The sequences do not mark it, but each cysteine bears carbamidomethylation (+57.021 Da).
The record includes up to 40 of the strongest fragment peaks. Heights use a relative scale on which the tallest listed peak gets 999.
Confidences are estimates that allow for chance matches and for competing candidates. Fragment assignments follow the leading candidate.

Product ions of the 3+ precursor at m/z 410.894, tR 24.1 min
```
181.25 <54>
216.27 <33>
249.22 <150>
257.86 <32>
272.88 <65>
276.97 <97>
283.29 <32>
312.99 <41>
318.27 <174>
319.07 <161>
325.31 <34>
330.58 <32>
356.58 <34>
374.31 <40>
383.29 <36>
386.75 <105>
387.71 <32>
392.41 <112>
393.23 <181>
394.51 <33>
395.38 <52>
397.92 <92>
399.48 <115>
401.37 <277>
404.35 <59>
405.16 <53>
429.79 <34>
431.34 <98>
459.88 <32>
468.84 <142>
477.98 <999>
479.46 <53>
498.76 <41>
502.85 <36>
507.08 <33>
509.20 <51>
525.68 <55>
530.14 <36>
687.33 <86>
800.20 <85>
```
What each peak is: y1+ at 181.25, y2+ at 318.27, y3+ at 431.34, y3++ at 216.27, y8++ at 477.98, b2+ at 276.97, b6+ at 687.33, b7+ at 800.20, y8-H2O++ at 468.84, a2+ at 249.22
Rank 1: YIHSADIIHR[Label:13C(6)]
ID confidence: very strong, 99%
PTMs: a heavy SILAC label on R10
Formula: C49[13C]6H85N17O15
Monoisotopic mass: 1229.6612 Da
Intensity explained: 49%
Backbone bonds with an ion: 5 of 9
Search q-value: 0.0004
Stretches of unproven order: Y1-I2, H3-D6

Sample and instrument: Source organism: Mus musculus. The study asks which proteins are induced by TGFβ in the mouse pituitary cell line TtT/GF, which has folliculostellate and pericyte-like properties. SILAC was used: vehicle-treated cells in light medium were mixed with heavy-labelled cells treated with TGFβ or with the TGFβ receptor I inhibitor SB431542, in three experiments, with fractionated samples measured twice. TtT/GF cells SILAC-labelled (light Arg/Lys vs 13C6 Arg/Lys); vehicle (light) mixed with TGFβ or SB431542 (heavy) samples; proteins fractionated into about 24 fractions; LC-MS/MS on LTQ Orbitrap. Sample details: strain: TtT/GF; material: cultured cells; silac mix: vehicle (light) and SB431542 TGFβ receptor I inhibitor (heavy); fraction: fraction 21. The protein sample was treated with trypsin for digestion. Which instrument? LTQ Orbitrap. Fragments were measured at unit resolution, so match them within 0.5 m/z.